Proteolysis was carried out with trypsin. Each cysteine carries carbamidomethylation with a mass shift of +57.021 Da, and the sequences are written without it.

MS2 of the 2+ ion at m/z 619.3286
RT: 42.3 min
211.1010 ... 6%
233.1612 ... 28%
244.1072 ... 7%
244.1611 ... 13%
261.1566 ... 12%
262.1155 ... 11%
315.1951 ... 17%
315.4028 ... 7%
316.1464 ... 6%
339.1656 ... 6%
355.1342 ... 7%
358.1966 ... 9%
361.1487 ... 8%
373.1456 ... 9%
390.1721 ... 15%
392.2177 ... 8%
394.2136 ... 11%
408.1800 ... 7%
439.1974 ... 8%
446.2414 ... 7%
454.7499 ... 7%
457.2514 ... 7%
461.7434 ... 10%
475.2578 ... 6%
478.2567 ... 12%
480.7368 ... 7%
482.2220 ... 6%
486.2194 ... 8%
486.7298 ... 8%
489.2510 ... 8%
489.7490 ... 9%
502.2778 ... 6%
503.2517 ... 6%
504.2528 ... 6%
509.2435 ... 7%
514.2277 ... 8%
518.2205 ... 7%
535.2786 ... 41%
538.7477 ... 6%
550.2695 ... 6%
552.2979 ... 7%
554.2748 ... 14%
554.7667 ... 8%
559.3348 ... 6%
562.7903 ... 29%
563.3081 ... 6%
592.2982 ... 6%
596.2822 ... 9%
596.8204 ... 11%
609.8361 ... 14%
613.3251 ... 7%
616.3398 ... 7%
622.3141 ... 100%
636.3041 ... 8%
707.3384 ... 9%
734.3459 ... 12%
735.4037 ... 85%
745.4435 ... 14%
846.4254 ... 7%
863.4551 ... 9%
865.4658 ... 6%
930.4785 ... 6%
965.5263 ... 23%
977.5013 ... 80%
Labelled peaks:
  244.1611 y(2)
  315.1951 y(3)
  478.2567 y(4)
  535.2786 y(5)
  622.3141 y(6)
  735.4037 y(7)
  863.4551 y(8)
  977.5013 y(9)
  489.2510 y(9)²⁺
  562.7903 y(10)²⁺
  261.1566 b(2)
  503.2517 b(4)
  616.3398 b(5)
  846.4254 y(8)-NH3
  480.7368 y(9)-NH3²⁺
  554.2748 y(10)-NH3²⁺
  233.1612 a(2)
  262.1155 int FN
  390.1721 int FNQ
  489.7490 y(9)²⁺ M+1
Proposed sequence: LFNQLSGYAPK - secure, 99%
Calculated mass: 1236.6503 Da; Error: -6.2 ppm; Backbone bonds with an ion: 9 of 10; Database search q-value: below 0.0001; Stretches of unproven order: P10-K11